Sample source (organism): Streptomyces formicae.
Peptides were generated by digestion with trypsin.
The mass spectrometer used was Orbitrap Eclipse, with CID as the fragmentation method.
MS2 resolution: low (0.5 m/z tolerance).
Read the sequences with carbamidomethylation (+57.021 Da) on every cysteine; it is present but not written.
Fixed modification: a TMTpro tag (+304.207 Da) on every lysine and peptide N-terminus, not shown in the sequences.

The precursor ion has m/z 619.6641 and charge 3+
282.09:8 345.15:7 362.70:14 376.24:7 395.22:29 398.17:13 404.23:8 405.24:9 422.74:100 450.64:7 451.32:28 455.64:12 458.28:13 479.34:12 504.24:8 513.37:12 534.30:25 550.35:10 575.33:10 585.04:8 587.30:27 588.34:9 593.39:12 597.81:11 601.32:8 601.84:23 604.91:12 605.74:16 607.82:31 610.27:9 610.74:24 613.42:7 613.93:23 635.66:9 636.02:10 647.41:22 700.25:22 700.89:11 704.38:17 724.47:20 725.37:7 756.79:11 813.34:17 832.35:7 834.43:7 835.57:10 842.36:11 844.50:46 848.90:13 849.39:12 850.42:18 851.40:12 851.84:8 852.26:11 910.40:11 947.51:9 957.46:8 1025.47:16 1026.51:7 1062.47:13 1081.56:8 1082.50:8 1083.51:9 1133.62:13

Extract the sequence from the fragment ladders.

Neutral mass 1855.970 Da (precursor m/z 619.6641, 3+).

y ladder, read from the C-terminal end, beginning with water plus a proton (19.018):
y ion 345.15: +326.13 = tentatively Y + Y
y ion 458.28: +113.13 = L/I
y ion 587.30: +129.02 = E
y ion 724.47: +137.17 = H
y ion 910.40: +185.93 = maybe W, or A + D, or E + G, or S + V; order not shown
y ion 1025.47: +115.07 = D
Final y -> MH+: 831.51 = a stretch of undetermined residues

The b series goes from the N-terminus, and its starting value is a proton (1.007):
b ion 534.30: +533.29 = maybe D + N, or Q + T, after taking off the terminal +304.21; order not shown
b ion 647.41: +113.11 = L/I
b ion 704.38: +56.97 = G
b ion 832.35: +127.97 = Q
b ion 947.51: +115.16 = D
b ion 1062.47: +114.96 = D
b ion 1133.62: +71.15 = A

Putting the steps together: [gap 533.29]LGQDDAHEL[gap 326.13]. This is not a full sequence. Leu and Ile weigh the same, so both are written L.

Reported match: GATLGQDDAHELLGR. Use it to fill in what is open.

[+304.2071]-GAT accounts for the 533.29 gap (calc. 533.313).
LGR accounts for the 326.13 gap (calc. 326.207).
Calculated mass 1855.971 Da; observed 1855.970 Da.

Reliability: firm
Fragment matches: 345.15: y3; 362.70: y6^2; 398.17: y7^2; 405.24: a2; 455.64: y8^2; 458.28: y4; 504.24: y9-H2O^2; 513.37: y9^2; 534.30: b3; 587.30: y5; 588.34: y5 13C; 605.74: y11^2; 613.93: precursor-H2O^3; 636.02: b10^2; 647.41: b4; 700.25: b11^2; 704.38: b5; 724.47: y6; 725.37: y6 13C; 756.79: b12^2; 813.34: b13^2; 832.35: b6; 910.40: y8; 947.51: b7; 1025.47: y9; 1026.51: y9 13C; 1062.47: b8; 1133.62: b9